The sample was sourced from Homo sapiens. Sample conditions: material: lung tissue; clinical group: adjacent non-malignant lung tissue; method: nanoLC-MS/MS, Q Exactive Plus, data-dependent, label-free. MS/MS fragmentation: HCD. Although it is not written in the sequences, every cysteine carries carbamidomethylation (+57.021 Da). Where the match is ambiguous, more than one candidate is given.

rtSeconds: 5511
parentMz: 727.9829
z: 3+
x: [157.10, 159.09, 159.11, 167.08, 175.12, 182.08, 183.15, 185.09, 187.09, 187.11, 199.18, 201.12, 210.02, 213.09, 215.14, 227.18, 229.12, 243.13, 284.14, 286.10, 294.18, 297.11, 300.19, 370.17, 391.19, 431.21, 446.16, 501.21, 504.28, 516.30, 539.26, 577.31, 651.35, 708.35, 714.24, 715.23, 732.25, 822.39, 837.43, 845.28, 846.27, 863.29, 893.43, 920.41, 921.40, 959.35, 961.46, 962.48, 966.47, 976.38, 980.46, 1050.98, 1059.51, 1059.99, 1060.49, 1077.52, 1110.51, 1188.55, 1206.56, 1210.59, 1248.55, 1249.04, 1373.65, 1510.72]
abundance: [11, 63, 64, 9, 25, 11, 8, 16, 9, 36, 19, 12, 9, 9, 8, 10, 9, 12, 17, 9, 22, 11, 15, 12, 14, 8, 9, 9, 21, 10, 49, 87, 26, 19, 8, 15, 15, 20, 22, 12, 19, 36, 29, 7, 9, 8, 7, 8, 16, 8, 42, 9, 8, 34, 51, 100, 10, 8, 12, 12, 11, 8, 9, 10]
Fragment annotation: {"y2": 294.18, "y4": 577.31, "y5": 708.35, "y6": 822.39, "y7": 893.43, "y8": 980.46, "y9": 1077.52, "y9^2": 539.26, "y10": 1206.56, "b4": 446.16, "b7": 732.25, "b8": 863.29, "b9": 976.38, "y9-18": 1059.51, "y9-17": 1060.49, "y10-18": 1188.55, "b7-18": 714.24, "b7-17": 715.23, "b8-18": 845.28, "b8-17": 846.27, "b9-17": 959.35, "int. PS-28": 157.10, "int. PS-18": 167.08, "int. PS": 185.09, "int. LE-28": 215.14, "int. LE": 243.13, "int. PW": 284.14, "int. PSAN": 370.17, "int. PWF": 431.21, "int. PSANM": 501.21, "immonium W": 159.09}
Proposed peptide: SGWN[+0.9840]GDNMLEPSANMPWFK
Confidence: almost certain
Modifications: deamidation on N4 | Monoisotopic mass: 2180.9296 Da | Error: -1.2 ppm | Intensity explained: 60% | Backbone bonds with an ion: 11 of 18 | Observed mass: 2180.927 Da | Residues whose order the peaks leave open: S1-N4, G5-N7, P16-W17, F18-K19